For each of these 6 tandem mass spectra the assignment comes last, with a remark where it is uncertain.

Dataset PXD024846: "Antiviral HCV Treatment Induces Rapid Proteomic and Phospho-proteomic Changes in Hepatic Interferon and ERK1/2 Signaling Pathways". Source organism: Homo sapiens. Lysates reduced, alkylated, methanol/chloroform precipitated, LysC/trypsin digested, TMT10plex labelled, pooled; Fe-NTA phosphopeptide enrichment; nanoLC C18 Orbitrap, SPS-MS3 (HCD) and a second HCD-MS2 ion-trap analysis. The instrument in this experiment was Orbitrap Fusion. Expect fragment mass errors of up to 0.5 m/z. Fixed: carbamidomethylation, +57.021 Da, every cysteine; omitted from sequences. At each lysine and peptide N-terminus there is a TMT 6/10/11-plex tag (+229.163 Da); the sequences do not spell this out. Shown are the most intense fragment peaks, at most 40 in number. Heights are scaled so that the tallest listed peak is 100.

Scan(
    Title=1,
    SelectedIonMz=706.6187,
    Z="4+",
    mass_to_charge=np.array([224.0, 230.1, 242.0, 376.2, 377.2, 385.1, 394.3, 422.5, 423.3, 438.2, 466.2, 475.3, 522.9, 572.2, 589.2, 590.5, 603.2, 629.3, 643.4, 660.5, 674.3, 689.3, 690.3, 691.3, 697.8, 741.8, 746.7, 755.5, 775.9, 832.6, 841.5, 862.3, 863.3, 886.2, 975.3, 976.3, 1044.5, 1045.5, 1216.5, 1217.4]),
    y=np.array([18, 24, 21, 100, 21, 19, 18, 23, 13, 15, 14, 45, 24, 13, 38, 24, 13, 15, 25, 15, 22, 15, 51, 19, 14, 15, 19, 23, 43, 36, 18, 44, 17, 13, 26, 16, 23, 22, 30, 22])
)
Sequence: not identified

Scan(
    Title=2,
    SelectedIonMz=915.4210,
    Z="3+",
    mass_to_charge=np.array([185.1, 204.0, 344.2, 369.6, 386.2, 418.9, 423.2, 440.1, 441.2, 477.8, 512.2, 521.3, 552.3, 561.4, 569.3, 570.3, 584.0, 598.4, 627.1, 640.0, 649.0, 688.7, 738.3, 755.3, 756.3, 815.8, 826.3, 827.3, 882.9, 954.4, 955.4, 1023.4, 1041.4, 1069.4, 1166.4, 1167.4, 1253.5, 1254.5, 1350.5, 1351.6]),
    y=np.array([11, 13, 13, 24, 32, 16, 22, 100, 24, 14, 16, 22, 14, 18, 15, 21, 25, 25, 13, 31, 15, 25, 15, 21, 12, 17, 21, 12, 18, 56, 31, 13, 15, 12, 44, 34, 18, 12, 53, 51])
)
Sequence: RPS(ph)ADSESPGTPSPDGAAWEPPAR (more likely than not, 70%) or RPSADSES(ph)PGTPSPDGAAWEPPAR (less likely, 25%)
Fragment assignments for the leading candidate: [(440.1, "y4"), (569.3, "y5 +E"), (755.3, "y6 +W"), (826.3, "y7 +A"), (954.4, "y9 +GA"), (1069.4, "y10 +D"), (1166.4, "y11 +P"), (1253.5, "y12 +S"), (627.1, "y12^2+"), (1350.5, "y13 +P"), (386.2, "b1 +R"), (418.9, "b5^2+"), (423.2, "y4-17"), (552.3, "b3-98"), (738.3, "b5-98"), (369.6, "b5-98^2+"), (1041.4, "b8-98"), (521.3, "b8-98^2+"), (598.4, "b10-98^2+"), (649.0, "b11-98^2+"), (477.8, "b7-98^2+ or y9^2+"), (570.3, "b8^2+ or b9-98^2+"), (882.9, "p-98^3+"), (441.2, "y4 M+1"), (756.3, "y6 M+1"), (827.3, "y7 M+1"), (955.4, "y9 M+1"), (1167.4, "y11 M+1"), (1254.5, "y12 M+1"), (1351.6, "y13 M+1")]

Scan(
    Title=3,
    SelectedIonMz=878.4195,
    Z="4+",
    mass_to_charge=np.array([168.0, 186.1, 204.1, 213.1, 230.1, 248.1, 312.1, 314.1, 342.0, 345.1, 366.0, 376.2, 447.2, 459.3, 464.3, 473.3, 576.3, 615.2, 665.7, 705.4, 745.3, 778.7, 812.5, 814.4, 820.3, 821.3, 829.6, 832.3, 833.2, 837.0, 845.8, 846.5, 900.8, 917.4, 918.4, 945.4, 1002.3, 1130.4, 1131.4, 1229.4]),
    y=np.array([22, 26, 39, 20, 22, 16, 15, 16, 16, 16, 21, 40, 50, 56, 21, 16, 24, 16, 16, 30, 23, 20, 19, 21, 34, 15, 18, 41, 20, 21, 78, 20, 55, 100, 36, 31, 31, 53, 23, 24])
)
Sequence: no reliable match

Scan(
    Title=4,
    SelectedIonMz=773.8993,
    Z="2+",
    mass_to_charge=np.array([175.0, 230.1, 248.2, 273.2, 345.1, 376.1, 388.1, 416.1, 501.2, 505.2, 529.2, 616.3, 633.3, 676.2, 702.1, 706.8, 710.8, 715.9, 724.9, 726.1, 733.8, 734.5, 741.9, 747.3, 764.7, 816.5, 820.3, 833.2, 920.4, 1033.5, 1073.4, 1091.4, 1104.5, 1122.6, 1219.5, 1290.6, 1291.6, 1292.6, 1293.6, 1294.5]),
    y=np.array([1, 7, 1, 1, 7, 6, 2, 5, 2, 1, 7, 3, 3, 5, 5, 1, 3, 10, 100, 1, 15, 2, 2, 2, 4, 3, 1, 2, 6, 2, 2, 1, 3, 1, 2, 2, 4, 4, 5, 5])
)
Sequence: DALFAS(ph)QEK (almost certain, 99%)
PTMs: phosphorylation on S6; Monoisotopic mass: 1545.7846 Da
Fragment assignments: [(376.1, "y1 +K"), (505.2, "y2 +E"), (633.3, "y3 +Q"), (345.1, "b1 +D"), (416.1, "b2 +A"), (529.2, "b3 +L"), (676.2, "b4 +F"), (747.3, "b5 +A"), (616.3, "y3-17"), (920.4, "y6-98"), (1033.5, "y7-98"), (1104.5, "y8-98"), (816.5, "b6-98"), (1073.4, "b8-98"), (388.1, "a2"), (501.2, "a3"), (724.9, "p-98^2+")]

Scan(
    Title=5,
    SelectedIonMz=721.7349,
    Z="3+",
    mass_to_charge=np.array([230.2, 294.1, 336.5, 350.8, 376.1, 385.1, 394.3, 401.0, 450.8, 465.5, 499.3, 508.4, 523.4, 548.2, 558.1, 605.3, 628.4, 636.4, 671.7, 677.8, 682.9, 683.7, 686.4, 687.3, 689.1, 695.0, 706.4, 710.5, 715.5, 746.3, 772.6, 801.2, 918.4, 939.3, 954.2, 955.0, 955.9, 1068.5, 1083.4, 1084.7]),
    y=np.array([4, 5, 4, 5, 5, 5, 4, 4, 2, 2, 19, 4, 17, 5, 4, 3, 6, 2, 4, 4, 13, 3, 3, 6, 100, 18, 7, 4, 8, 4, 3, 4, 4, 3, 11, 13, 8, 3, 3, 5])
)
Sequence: KLS(ph)LDEESSLFK (highly likely, 90%) or KLSLDEES(ph)SLFK (less likely, 5%)
PTMs: phosphorylation on S3; Monoisotopic mass: 2162.1844 Da
Fragment assignments for the leading candidate: [(523.4, "y2 +FK"), (636.4, "y3 +L"), (1068.5, "y7"), (350.8, "b2^2+ +KL"), (706.4, "y4-17"), (499.3, "b5-98^2+"), (628.4, "b7-98^2+"), (671.7, "b8-98^2+"), (715.5, "b9-98^2+"), (689.1, "p-98^3+")]

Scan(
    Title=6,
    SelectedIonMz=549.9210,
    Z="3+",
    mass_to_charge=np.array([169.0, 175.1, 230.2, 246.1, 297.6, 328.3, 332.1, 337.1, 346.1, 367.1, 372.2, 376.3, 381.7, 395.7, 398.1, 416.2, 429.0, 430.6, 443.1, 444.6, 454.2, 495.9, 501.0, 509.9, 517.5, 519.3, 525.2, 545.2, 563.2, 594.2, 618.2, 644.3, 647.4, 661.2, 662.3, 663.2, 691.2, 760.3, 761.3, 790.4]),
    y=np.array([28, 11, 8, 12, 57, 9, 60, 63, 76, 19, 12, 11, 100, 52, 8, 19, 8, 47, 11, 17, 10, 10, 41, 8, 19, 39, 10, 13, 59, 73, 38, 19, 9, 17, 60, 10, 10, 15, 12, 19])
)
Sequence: HSAS(ph)PVVFTS(ph)AR (highly likely, 90%) or HSAS(ph)PVVFT(ph)SAR (less likely, 5%)
PTMs: phosphorylation on S4 and phosphorylation on S10; Monoisotopic mass: 1646.7422 Da
Fragment assignments for the leading candidate: [(175.1, "y1 +R"), (246.1, "y2 +A"), (661.2, "y5 +FTS(ph)"), (760.3, "y6 +V"), (430.6, "y7^2+ +V"), (367.1, "b1 +H"), (454.2, "b2 +S"), (525.2, "b3 +A"), (444.6, "b6^2+ +S(ph)PV"), (618.2, "b9^2+ +VFT"), (416.2, "y4-98"), (563.2, "y5-98"), (594.2, "b4-98"), (297.6, "b4-98^2+"), (691.2, "b5-98"), (346.1, "b5-98^2+"), (790.4, "b6-98"), (519.3, "b8-98^2+"), (517.5, "p-98^3+")]